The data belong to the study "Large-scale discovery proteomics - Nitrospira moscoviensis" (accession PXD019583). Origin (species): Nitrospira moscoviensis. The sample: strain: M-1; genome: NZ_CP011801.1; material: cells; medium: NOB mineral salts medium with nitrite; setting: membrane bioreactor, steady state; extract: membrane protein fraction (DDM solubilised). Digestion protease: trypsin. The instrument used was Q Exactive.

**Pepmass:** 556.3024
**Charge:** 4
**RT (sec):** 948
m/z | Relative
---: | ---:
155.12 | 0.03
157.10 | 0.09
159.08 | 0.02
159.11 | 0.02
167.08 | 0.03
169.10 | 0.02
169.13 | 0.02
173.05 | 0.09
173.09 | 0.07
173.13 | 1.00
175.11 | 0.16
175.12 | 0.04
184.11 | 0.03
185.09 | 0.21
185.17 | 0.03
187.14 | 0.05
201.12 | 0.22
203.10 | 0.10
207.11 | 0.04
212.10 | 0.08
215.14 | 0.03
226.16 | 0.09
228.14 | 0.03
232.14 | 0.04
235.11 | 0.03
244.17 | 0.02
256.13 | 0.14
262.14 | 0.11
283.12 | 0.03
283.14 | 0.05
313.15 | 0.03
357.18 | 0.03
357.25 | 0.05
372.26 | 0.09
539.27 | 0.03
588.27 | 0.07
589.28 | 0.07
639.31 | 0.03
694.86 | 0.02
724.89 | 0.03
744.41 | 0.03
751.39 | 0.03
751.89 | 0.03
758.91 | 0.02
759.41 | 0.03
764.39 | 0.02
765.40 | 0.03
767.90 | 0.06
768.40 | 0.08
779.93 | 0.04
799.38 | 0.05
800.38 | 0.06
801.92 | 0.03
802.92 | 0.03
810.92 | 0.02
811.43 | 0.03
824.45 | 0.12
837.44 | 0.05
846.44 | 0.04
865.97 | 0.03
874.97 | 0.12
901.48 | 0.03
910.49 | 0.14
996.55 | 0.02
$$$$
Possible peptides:
1) TVTTATLSGVRPVDRYKDDK (90%)
Calculated monoisotopic mass: 2221.1703 Da
Share of listed intensity explained: 58%
Order not fixed by the main ion series: T1-V2, S8-D18, D19-K20
Matched peaks: 262.14 -> y2+ | 767.90 -> y13++ | 824.45 -> y14++ | 874.97 -> y15++ | 910.49 -> y16++ | 201.12 -> b2+ | 865.97 -> y15-H2O++ | 901.48 -> y16-H2O++ | 173.13 -> a2+ | 157.10 -> internal GV | 173.09 -> internal TA | 175.11 -> internal TT-CO | 185.09 -> internal TT-H2O | 187.14 -> internal TL-CO | 203.10 -> internal TT | 215.14 -> internal TL | 768.40 -> y13++ isotope